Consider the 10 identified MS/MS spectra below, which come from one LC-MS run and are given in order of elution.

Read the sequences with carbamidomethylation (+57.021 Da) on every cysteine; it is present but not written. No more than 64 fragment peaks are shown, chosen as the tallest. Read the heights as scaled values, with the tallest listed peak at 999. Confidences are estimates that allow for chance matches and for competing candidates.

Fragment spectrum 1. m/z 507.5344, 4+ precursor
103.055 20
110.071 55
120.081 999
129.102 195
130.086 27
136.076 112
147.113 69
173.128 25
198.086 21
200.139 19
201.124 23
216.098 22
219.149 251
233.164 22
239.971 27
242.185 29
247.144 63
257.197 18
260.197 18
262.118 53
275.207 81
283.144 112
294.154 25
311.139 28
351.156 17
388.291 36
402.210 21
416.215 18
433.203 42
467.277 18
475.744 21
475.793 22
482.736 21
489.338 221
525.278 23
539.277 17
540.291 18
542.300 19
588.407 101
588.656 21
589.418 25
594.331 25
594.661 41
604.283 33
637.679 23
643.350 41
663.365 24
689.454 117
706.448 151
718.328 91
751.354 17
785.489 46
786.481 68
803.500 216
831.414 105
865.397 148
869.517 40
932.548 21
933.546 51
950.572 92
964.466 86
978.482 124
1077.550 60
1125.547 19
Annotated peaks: imm H 110.071, imm F 120.081, y1-H2O 129.102, y1-NH3 130.086, imm Y 136.076, y1 147.113, TV-CO internal 173.128, NT-H2O internal 198.086, TV internal 201.124, NT internal 216.098, a2 219.149, LK internal 242.185, b2 247.144, y2-H2O 257.197, FN internal 262.118, y2 275.207, YF-CO internal 283.144, GVH internal 294.154, YF internal 311.139, y3 388.291, NTVT internal 416.215, y8-NH3^2 467.277, b8^2 482.736, y4 489.338, b9^2 539.277, b5 540.291, y13^3 542.300, y5 588.407, y15^3 594.331, y15^3 M+1 594.661, y16^3 643.350, y6 689.454, y7-H2O 785.489, y7 803.500, y8-H2O 932.548, y8-NH3 933.546, y8 950.572, b8 964.466, b9 1077.550
Putative peptide: VFGVHYFNIFNTVTLKK, probability 0.99

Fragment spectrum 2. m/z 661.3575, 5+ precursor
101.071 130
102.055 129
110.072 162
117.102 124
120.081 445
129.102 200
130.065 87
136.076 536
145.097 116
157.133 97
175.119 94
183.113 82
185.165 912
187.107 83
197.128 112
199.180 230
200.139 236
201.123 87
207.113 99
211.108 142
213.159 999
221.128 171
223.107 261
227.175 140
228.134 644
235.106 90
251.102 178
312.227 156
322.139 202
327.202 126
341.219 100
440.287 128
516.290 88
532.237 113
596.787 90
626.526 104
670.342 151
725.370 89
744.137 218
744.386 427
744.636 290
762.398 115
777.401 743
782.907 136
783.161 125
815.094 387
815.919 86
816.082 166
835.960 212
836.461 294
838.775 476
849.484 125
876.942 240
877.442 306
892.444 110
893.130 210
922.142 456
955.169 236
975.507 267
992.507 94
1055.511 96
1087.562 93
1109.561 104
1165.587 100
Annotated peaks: imm Q 101.071, imm E 102.055, imm H 110.072, imm F 120.081, imm Y 136.076, y1 175.119, LS-H2O internal 183.113, a2 185.165, VS internal 187.107, VQ-CO internal 200.139, LS internal 201.123, YA-CO internal 207.113, b2 213.159, SY-CO internal 223.107, VQ internal 228.134, YA internal 235.106, SY internal 251.102, b3 312.227, SYA internal 322.139, VQV internal 327.202, LVQ internal 341.219, b4 440.287, y10^2 596.787, y19^3 725.370, y21^3 777.401, y22^3 815.094, y23^3 838.775, y8 892.444, y24^3 893.130, y25^3 922.142, y26^3 955.169, y17^2 975.507, y9 1055.511, y19^2 1087.562, y21^2 1165.587
Putative peptide: VLVQVSYAIGVSHPLSISIFHYGTSQKSER, probability 0.90

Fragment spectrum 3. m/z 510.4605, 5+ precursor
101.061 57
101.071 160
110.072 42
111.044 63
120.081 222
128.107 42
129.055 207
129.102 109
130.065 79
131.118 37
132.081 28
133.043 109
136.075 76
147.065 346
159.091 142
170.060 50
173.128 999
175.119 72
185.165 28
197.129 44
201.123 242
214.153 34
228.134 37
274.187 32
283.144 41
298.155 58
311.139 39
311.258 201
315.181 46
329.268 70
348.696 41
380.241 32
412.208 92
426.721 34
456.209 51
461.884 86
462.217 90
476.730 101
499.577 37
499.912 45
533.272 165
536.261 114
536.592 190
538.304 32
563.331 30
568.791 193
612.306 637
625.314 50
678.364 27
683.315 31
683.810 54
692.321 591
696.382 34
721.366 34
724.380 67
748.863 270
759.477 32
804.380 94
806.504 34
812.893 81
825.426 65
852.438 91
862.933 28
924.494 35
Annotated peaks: imm Q 101.071, imm H 110.072, imm F 120.081, imm C(cam) 133.043, imm Y 136.075, imm W 159.091, a2 173.128, y1 175.119, b2 201.123, VQ internal 228.134, YF-CO internal 283.144, YF internal 311.139, WK internal 315.181, y6^2 412.208, y11^3 461.884, y11^3 M+1 462.217, y7^2 476.730, y12^3 499.577, y12^3 M+1 499.912, y8^2 533.272, KYFV internal 538.304, y9^2 568.791, y10^2 612.306, WKYF internal 625.314, b5 678.364, y11-H2O^2 683.315, y11-NH3^2 683.810, y11^2 692.321, y17^3 721.366, y12^2 748.863, y13-NH3^2 804.380, y13^2 812.893, b6 825.426, b7 924.494
Putative peptide: TVWKYFVQLCSALEHMHSRR, probability 0.99

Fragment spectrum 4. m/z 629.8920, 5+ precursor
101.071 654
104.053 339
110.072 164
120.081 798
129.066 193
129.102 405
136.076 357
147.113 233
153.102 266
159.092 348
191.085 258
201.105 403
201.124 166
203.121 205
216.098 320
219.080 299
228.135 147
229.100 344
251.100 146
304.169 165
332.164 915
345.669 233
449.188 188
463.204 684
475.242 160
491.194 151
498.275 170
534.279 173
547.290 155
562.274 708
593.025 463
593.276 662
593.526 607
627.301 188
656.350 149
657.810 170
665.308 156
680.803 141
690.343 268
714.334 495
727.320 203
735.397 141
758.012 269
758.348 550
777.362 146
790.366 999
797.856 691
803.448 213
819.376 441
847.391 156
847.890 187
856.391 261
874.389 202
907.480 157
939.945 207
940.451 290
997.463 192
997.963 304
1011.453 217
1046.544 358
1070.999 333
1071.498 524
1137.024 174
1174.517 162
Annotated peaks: imm Q 101.071, imm M 104.053, imm H 110.072, imm F 120.081, y1-H2O 129.102, imm Y 136.076, y1 147.113, imm W 159.092, a2 191.085, PM-CO internal 201.105, QS internal 216.098, b2 219.080, VQ internal 228.135, PM internal 229.100, a3 304.169, b3 332.164, b4 463.204, PMFD internal 491.194, b5-CH4SO 498.275, a5 534.279, b5 562.274, y15^3 665.308, y9^2 680.803, y16^3 714.334, y5 727.320, b7 777.362, y18^3 790.366, y11^2 797.856, y19^3 819.376, y12^2 847.391, y12^2 M+1 847.890, y6 874.389, y14^2 939.945, y14^2 M+1 940.451, y15^2 997.463, y15^2 M+1 997.963, y7 1011.453, y16^2 1070.999, y16^2 M+1 1071.498, y8 1174.517
Putative peptide: M(ox)AIMVQSPMFDGKVPHWYHFSCFWK, probability 0.99

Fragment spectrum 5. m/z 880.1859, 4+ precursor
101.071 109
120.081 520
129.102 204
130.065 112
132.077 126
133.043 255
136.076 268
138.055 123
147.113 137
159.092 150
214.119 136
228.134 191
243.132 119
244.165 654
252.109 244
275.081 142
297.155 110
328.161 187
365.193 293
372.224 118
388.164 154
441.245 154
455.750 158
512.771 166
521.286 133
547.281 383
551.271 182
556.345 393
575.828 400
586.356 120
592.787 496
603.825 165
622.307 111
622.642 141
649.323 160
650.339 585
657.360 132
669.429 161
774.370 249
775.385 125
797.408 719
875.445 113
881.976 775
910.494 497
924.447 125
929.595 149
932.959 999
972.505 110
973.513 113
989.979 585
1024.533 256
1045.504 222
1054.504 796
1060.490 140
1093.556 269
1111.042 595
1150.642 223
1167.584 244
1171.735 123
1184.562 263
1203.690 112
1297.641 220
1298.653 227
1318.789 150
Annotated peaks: imm Q 101.071, imm F 120.081, y1-H2O 129.102, imm C(cam) 133.043, y1 147.113, imm W 159.092, IN internal 228.134, IE internal 243.132, y2 244.165, b2 252.109, NC internal 275.081, b3 365.193, y3 372.224, INC internal 388.164, b7^2 455.750, b8^2 512.771, b4 551.271, y5 586.356, b9^2 592.787, y16^3 622.307, y16^3 M+1 622.642, b10^2 649.323, b5 650.339, b6 797.408, b7 910.494, y16-NH3^2 924.447, y16^2 932.959, y17^2 989.979, b8 1024.533, y18-H2O^2 1045.504, y18^2 1054.504, y19^2 1111.042, y20^2 1167.584, b9 1184.562, b10 1297.641, b10 M+1 1298.653
Putative peptide: NHIWVFINCLIENPTFDSQTKENMTLQPK, probability 0.99

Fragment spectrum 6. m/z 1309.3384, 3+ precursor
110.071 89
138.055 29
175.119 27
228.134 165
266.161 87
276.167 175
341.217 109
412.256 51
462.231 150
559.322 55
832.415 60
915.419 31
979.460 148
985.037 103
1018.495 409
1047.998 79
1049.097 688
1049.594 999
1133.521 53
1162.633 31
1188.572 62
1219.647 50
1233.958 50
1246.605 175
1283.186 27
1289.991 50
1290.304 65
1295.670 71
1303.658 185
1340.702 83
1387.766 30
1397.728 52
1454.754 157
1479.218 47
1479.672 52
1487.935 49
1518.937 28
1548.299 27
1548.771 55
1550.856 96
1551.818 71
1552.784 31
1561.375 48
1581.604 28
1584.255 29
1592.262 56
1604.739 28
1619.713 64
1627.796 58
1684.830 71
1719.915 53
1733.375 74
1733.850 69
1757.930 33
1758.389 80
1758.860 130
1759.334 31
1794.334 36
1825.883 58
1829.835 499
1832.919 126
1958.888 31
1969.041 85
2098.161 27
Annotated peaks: imm H 110.071, y1 175.119, b2 228.134, HK internal 266.161, y2 276.167, b3 341.217, b4 412.256, y4 462.231, b5 559.322, y8 832.415, y16^2 915.419, y17^2 979.460, b17^2 985.037, y9 1018.495, y18^2 1047.998, b18^2 1049.097, b18^2 M+1 1049.594, y10 1133.521, y21^2 1188.572, y11 1246.605, b22^2 1283.186, p-NH3^3 1303.658, b23^2 1340.702, b12 1387.766, b25^2 1454.754, b13 1550.856, y27^2 1592.262, y28^2 1627.796, y16 1829.835
Putative peptide: LNLAFIANLFNRYPALHKPENQDIDWGALEGETR, probability 0.99

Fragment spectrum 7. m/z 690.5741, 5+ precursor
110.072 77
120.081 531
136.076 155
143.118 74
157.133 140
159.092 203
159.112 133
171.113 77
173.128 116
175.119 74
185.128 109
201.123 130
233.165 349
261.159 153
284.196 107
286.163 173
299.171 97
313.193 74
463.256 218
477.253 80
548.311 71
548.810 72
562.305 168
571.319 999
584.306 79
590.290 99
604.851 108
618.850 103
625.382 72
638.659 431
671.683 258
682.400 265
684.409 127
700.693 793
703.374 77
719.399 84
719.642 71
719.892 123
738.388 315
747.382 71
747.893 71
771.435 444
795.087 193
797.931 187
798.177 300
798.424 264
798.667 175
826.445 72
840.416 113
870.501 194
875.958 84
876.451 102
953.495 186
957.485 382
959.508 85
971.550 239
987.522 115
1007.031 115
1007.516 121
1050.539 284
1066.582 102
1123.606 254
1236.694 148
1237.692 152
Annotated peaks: imm H 110.072, imm F 120.081, imm Y 136.076, LG-CO internal 143.118, AL-CO internal 157.133, imm W 159.092, LG internal 171.113, LS-CO internal 173.128, y1 175.119, AL internal 185.128, LS internal 201.123, a2 233.165, b2 261.159, LLG internal 284.196, y5^2 313.193, LSVY internal 463.256, b7^2 477.253, b9^2 562.305, y16^3 584.306, b10^2 618.850, y5 625.382, y17^3 638.659, y18^3 671.683, y6 682.400, y19^3 700.693, y20^3 738.388, y14^2 747.382, y22^3 795.087, b6 840.416, y16^2 875.958, b7 953.495, y17^2 957.485, y18^2 1007.031, y19^2 1050.539, b8 1066.582, b9 1123.606, b10 1236.694, b10 M+1 1237.692
Putative peptide: FLWQHQLLGLLSVYTRPSCGPEALGHLLSR, probability 0.90

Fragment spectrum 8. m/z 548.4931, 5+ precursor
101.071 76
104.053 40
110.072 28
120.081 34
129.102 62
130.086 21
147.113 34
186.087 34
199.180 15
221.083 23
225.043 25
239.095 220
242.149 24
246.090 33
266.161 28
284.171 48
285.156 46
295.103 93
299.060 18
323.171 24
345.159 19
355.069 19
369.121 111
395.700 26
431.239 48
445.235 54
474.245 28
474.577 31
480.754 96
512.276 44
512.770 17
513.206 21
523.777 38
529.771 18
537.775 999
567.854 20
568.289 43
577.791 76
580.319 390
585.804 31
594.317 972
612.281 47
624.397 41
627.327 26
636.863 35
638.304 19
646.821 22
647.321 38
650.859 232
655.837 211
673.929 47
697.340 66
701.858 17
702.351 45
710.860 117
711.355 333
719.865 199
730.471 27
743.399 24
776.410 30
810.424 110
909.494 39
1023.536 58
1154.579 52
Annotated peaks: imm Q 101.071, imm M 104.053, imm H 110.072, imm F 120.081, y1-H2O 129.102, y1-NH3 130.086, y1 147.113, AN internal 186.087, LQ internal 242.149, MN internal 246.090, y2-H2O 266.161, y2 284.171, VAN internal 285.156, VMN internal 345.159, b6^2 395.700, y3 431.239, b7^2 445.235, b8^2 480.754, y8^2 512.276, b9^2 537.775, y9^2 577.791, b10-NH3^2 585.804, b10^2 594.317, y10^2 627.327, y11-NH3^2 647.321, b11^2 650.859, y11^2 655.837, y5 697.340, y12-H2O^2 710.860, y12-NH3^2 711.355, y12^2 719.865, b13^2 743.399, y13^2 776.410, y6 810.424, y7 909.494, y8 1023.536, y9 1154.579
Putative peptide: RRQYGEVANLLQGVMNVLEHFHK, probability 0.99

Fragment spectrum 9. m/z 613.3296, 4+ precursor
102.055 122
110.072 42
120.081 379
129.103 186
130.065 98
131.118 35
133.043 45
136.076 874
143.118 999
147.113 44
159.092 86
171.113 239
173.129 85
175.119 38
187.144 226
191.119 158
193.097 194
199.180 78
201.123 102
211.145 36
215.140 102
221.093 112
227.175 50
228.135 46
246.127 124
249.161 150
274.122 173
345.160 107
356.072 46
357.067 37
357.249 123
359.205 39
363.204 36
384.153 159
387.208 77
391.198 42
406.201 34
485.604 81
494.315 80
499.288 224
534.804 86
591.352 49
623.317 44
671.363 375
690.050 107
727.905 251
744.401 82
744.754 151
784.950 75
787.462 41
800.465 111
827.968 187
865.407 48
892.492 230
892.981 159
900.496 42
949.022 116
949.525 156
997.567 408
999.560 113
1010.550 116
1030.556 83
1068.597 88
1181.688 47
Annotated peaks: imm E 102.055, imm H 110.072, imm F 120.081, y1-H2O 129.103, imm C(cam) 133.043, imm Y 136.076, a2 143.118, y1 147.113, b2 171.113, SL-CO internal 173.129, GY-CO internal 193.097, LL-CO internal 199.180, SL internal 201.123, PL internal 211.145, GY internal 221.093, LL internal 227.175, b3 228.135, LC-CO internal 246.127, LC internal 274.122, CLA internal 345.160, y3 357.249, a4 363.204, GYY internal 384.153, LLC internal 387.208, b4 391.198, YLE internal 406.201, y12^3 485.604, y4 494.315, y8^2 499.288, y9^2 534.804, y10^2 591.352, y11^2 671.363, y12^2 727.905, y14^2 827.968, b8-H2O 865.407, y15^2 892.492, y7 900.496, y16^2 949.022, y16^2 M+1 949.525, y8 997.567, y17^2 1030.556, y9 1068.597, y10 1181.688
Putative peptide: GIGYYLESLLCLAPFMKHPLK, probability 0.99

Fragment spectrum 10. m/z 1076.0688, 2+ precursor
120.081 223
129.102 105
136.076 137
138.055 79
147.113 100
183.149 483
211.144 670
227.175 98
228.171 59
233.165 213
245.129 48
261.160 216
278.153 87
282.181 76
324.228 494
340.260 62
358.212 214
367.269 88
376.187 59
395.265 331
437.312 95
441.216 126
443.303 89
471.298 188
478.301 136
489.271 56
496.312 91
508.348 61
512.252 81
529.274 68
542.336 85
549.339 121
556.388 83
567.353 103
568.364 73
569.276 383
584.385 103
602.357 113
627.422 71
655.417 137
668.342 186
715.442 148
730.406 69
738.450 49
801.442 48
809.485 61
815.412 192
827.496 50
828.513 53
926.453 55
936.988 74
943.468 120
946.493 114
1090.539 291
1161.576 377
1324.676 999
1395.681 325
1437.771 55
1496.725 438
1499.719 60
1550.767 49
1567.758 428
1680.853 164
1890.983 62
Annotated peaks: imm F 120.081, y1-H2O 129.102, imm Y 136.076, y1 147.113, PL-CO internal 183.149, PL internal 211.144, LL internal 227.175, a2 233.165, FP internal 245.129, b2 261.160, y2 278.153, PLL internal 324.228, b3 358.212, PLLA internal 395.265, y3 441.216, a4 443.303, b4 471.298, PLLAT internal 496.312, y4 512.252, a5 556.388, PLLATA internal 567.353, y5 569.276, b5 584.385, a6 627.422, b6 655.417, y6 668.342, b7-H2O 738.450, b8-H2O 809.485, y7 815.412, b8 827.496, y8-NH3 926.453, y17-H2O^2 936.988, y8 943.468, y9 1090.539, y10 1161.576, y12 1395.681, y13 1496.725, y14 1567.758, y15 1680.853, y17 1890.983
Putative peptide: LFPLLATAYAFQFVGAYMK, probability 0.99

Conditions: The biological material was derived from Homo sapiens. The sample: extract: K-GG peptide immunoprecipitation; dose: 15 mg protein input. The digestion used trypsin. The peptide ions were fragmented by HCD.